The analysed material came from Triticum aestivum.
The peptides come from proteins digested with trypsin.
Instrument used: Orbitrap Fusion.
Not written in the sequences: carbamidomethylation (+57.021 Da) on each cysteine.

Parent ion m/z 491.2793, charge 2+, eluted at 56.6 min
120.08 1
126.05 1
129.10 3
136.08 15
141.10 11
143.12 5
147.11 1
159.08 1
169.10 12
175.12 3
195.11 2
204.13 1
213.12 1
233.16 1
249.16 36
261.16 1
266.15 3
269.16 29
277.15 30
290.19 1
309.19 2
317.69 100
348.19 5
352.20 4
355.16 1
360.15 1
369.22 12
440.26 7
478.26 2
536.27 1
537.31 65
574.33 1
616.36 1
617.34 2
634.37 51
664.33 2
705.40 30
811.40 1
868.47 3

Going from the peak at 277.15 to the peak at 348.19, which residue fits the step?
The step is 71.04; alanine (A) has residue mass 71.04 and matches it.

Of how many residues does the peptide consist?
The peptide has 9 residues.

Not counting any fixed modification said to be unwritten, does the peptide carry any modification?
None to report.

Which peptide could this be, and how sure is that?
LYAPPAPPR - 0.99

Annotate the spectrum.
136.08 is Y immonium | 141.10 is int. AP-CO | 169.10 is int. AP | 175.12 is y1 | 195.11 is int. PP | 249.16 is a2 | 266.15 is int. APP | 269.16 is y5²⁺ | 277.15 is b2 | 317.69 is y6²⁺ | 348.19 is b3 | 352.20 is y3-NH3 | 369.22 is y3 | 440.26 is y4 | 537.31 is y5 | 617.34 is y6-NH3 | 634.37 is y6 | 705.40 is y7 | 868.47 is y8

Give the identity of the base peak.
The m/z 317.69 peak is y6²⁺, meaning the last 6 residues (PPAPPR), charge 2+.